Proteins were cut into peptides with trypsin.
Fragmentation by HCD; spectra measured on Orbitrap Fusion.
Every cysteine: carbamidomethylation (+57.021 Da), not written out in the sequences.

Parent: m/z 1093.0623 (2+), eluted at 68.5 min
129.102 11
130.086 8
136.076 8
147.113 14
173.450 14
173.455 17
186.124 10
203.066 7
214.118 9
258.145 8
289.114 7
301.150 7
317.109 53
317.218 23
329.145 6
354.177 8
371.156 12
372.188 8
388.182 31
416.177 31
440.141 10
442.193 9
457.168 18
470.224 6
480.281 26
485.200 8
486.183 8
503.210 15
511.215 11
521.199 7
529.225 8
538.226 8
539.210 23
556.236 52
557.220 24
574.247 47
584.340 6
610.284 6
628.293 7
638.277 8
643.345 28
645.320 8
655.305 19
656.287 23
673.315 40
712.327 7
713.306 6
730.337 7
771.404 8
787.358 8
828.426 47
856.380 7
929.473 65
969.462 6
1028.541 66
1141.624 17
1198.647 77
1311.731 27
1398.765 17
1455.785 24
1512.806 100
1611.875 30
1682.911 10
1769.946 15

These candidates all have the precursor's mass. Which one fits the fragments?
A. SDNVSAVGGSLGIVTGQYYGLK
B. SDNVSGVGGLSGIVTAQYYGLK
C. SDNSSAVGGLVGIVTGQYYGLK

(A)
Tally of matched b and y ions: 25 for A, 11 for B and 12 for C.

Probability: 0.99
Peak assignments: 129.102 (y1-H2O); 130.086 (y1-NH3); 136.076 (Y immonium); 147.113 (y1); 186.124 (NV-CO internal); 203.066 (b2); 214.118 (NV internal); 258.145 (VSA internal); 289.114 (a3); 301.150 (NVS internal); 317.109 (b3); 317.218 (y3); 329.145 (DNV internal); 372.188 (NVSA internal); 388.182 (a4); 416.177 (b4); 480.281 (y4); 485.200 (b5-H2O); 486.183 (b5-NH3); 503.210 (b5); 556.236 (b6-H2O); 557.220 (b6-NH3); 574.247 (b6); 643.345 (y5); 645.320 (a7); 655.305 (b7-H2O); 656.287 (b7-NH3); 673.315 (b7); 712.327 (b8-H2O); 713.306 (b8-NH3); 730.337 (b8); 771.404 (y6); 787.358 (b9); 828.426 (y7); 856.380 (b10-H2O); 929.473 (y8); 969.462 (b11-H2O); 1028.541 (y9); 1141.624 (y10); 1198.647 (y11); 1311.731 (y12); 1398.765 (y13); 1455.785 (y14); 1512.806 (y15); 1611.875 (y16); 1682.911 (y17); 1769.946 (y18)